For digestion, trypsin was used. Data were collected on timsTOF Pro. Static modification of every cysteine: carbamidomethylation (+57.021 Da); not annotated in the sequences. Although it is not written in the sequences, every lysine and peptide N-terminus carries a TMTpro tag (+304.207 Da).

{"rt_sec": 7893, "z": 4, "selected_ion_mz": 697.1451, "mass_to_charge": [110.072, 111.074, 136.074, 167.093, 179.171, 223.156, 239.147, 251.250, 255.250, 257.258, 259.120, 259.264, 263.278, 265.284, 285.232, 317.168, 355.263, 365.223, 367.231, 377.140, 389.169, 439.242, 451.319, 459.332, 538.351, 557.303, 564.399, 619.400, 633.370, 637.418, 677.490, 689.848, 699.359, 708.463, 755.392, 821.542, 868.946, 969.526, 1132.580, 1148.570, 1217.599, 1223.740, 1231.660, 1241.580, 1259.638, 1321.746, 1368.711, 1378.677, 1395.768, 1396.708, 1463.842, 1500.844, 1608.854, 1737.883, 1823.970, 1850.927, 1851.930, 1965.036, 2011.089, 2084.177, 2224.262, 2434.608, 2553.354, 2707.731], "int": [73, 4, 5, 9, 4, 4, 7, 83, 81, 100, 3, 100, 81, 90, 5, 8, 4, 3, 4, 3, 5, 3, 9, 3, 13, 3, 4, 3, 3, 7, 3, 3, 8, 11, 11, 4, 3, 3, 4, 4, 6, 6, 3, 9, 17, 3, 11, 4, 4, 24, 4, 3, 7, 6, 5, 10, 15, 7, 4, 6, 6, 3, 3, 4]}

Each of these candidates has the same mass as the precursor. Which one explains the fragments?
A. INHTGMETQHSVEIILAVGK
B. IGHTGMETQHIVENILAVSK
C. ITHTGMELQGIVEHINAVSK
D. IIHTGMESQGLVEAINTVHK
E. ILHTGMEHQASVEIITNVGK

Choice B, IGHTGMETQHIVENILAVSK. Matched b and y ions by option: 1 for A, 12 for B, 4 for C, 1 for D and 4 for E.

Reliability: 99%
Identified fragments:
* 451.319 = y1
* 538.351 = y2
* 637.418 = y3
* 708.463 = y4
* 821.542 = y5
* 1259.638 = b9
* 1396.708 = b10
* 755.392 = b11++
* 1608.854 = b12
* 1737.883 = b13
* 1851.930 = b14
* 1965.036 = b15
* 619.400 = y3-H2O
* 1378.677 = b10-H2O
* 689.848 = b10-H2O++
* 110.072 = immonium H
* 111.074 = immonium H 13C